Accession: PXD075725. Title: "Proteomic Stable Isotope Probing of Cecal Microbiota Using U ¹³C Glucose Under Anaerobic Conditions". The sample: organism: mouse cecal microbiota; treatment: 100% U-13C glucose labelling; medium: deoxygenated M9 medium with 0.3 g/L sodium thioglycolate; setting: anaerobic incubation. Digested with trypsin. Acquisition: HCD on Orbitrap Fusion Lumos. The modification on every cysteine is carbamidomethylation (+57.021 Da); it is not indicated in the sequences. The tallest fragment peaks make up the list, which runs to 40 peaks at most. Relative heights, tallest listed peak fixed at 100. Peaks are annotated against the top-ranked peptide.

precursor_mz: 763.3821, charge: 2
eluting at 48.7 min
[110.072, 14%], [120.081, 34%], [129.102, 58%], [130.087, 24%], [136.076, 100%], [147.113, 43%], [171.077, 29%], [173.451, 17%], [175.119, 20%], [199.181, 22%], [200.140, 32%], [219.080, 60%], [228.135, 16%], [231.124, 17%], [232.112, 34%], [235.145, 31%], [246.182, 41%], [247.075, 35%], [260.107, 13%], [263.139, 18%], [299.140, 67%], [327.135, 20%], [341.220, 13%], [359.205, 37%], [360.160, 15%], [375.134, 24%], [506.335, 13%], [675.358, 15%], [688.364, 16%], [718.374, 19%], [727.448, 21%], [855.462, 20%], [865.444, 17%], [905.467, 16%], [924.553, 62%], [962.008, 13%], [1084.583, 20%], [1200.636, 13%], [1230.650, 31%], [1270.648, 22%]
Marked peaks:
| m/z | ion |
|---|---|
| 147.113 | y1 +K |
| 246.182 | y2 +V |
| 506.335 | y4 +FI |
| 855.462 | y7 +SFD |
| 327.135 | b2 +YY |
| 129.102 | y1-H2O |
| 130.087 | y1-NH3 |
| 299.140 | a2 |
| 120.081 | immonium F |
| 136.076 | immonium Y |
Call: YYTDKSFDFIVK
Conf.: 0.90
Alternatives: none
Modifications: none; Elemental formula: C74H104N14O21; Matched intensity: 37%; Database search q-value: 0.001; Neutral mass: 1524.750 Da; Peptide ends: one end was not made by the enzyme; Order not shown by the fragments: T3-K5, S6-D8, F9-I10